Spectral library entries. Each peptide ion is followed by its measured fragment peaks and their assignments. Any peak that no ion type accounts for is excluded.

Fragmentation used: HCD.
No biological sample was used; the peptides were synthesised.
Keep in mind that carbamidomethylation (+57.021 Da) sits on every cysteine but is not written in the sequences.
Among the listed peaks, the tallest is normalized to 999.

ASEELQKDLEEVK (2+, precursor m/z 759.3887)
102.055	222	immonium E
129.102	999	y1-18
130.086	307	y1-17
141.066	121	b2-18
147.113	764	y1
159.077	221	b2
217.082	124	internal-SE
246.181	841	y2
270.108	480	b3-18
288.119	225	b3
346.124	264	internal-SEE
357.214	258	y3-18
372.180	171	internal-EEL
375.223	202	y3
399.148	166	b4-18
417.162	544	b4
459.208	120	internal-SEEL
486.257	179	y4-18
500.233	168	internal-EELQ
502.252	183	a5
504.266	185	y4
512.232	144	b5-18
530.245	276	b5
551.312	134	y9^2+
606.825	128	y10-18^2+
615.833	277	y10^2+
617.352	333	y5
658.306	156	b6
671.349	144	y11-18^2+
680.355	308	y11^2+
714.371	225	y6-18
723.870	341	y12^2+
732.379	501	y6
860.472	695	y7
901.429	270	b8
970.519	126	y8-18
971.511	354	y8-17
988.531	498	y8
1014.507	152	b9
1101.617	405	y9
1143.552	231	b10
1230.664	158	y10
1272.602	266	b11
Confidence in the match: 99%

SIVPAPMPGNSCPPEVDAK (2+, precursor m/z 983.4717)
129.102	148	y1-18
141.102	84	internal-PA-28
147.112	85	y1
169.097	312	internal-PA
173.128	249	a2
201.105	118	internal-PM-28
201.123	573	b2
218.150	183	y2
229.099	121	internal-PM
266.149	208	internal-PAP
300.192	108	b3
333.175	116	y3
397.189	205	internal-PAPM
635.790	999	y12^2+
701.308	80	y13^2+
749.839	534	y14^2+
755.394	703	y7
785.354	82	y15^2+
833.883	371	y16^2+
883.425	94	y17^2+
915.419	101	y8
974.469	112	prec-18^2+
1002.456	98	y9
1173.515	79	y11
1270.572	948	y12
1401.604	79	y13
1498.664	298	y14
1666.767	161	y16
Confidence in the match: 99%